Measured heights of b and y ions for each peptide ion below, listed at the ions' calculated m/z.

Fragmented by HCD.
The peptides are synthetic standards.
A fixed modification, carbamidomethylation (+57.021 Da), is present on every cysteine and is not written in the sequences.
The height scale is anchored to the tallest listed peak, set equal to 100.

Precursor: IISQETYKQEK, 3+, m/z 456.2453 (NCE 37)
147.11 100 y1
404.21 46 y3
532.31 53 y4
570.78 66 y9++
695.37 64 y5
796.42 73 y6
925.46 91 y7

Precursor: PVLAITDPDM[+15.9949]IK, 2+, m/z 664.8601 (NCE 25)
147.11 13 y1
197.13 100 b2
260.20 5 y2
310.21 71 b3
381.25 94 b4
407.23 5 y3
494.33 46 b5
566.80 9 y10++
595.38 12 b6
619.31 78 y5
710.41 27 b7
734.34 26 y6
835.39 91 y7
948.47 48 y8
1019.51 53 y9
1132.59 67 y10
1182.61 4 b11
1231.66 4 y11

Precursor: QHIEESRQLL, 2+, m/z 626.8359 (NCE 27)
266.12 22 b2
379.21 19 b3
504.75 9 b8++
561.29 20 b9++
562.81 35 y9++
616.38 27 y5
745.42 27 y6
874.46 75 y7
987.55 100 y8

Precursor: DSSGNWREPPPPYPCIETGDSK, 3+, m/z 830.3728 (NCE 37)
147.11 11 y1
203.07 16 b2
234.14 42 y2
349.17 3 y3
406.19 15 y4
461.16 3 b5
503.73 20 y9++
507.24 39 y5
515.22 21 b9++
563.75 61 b10++
612.28 29 b11++
636.28 34 y6
647.24 3 b6
682.31 17 y12++
749.37 25 y7
803.34 24 b7
909.40 20 y8
932.39 42 b8
1006.45 100 y9
1029.44 29 b9
1126.49 9 b10
1169.51 6 y10
1266.57 25 y11
1363.62 15 y12
1483.66 9 b13

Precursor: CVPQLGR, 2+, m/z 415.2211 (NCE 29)
175.12 2 y1
260.11 8 b2
285.67 22 y5++
335.21 1 y6++
345.22 5 y3
473.28 5 y4
570.34 100 y5
669.40 1 y6

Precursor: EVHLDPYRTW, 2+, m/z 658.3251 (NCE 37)
205.10 1 y1
229.12 1 b2
306.14 2 y2
366.18 33 b3
462.25 2 y3
479.26 1 b4
544.27 9 y8++
594.29 3 b5
625.31 2 y4
722.36 100 y5
837.39 19 y6
950.47 16 y7
1087.53 4 y8

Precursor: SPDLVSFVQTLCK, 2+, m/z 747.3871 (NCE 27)
147.11 3 y1
185.09 5 b2
300.12 34 b3
307.14 12 y2
413.20 41 b4
420.23 5 y3
512.27 29 b5
521.28 11 y4
541.29 1 y9++
599.30 5 b6
649.33 13 y5
655.34 1 y11++
703.87 8 y12++
746.37 3 b7
748.40 16 y6
845.44 3 b8
895.47 20 y7
973.50 2 b9
982.50 100 y8
1074.55 1 b10
1081.57 47 y9
1187.63 1 b11
1194.66 9 y10
1309.68 11 y11
1347.66 1 b12

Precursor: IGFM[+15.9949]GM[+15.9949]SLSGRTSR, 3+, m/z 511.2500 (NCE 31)
171.11 12 b2
175.12 8 y1
262.15 1 y2
318.18 9 b3
332.18 4 y6++
363.20 1 y3
388.72 2 y7++
432.24 13 y8++
465.22 2 b4
505.76 5 y9++
534.27 81 y10++
607.78 56 y11++
681.32 16 y12++
709.83 100 y13++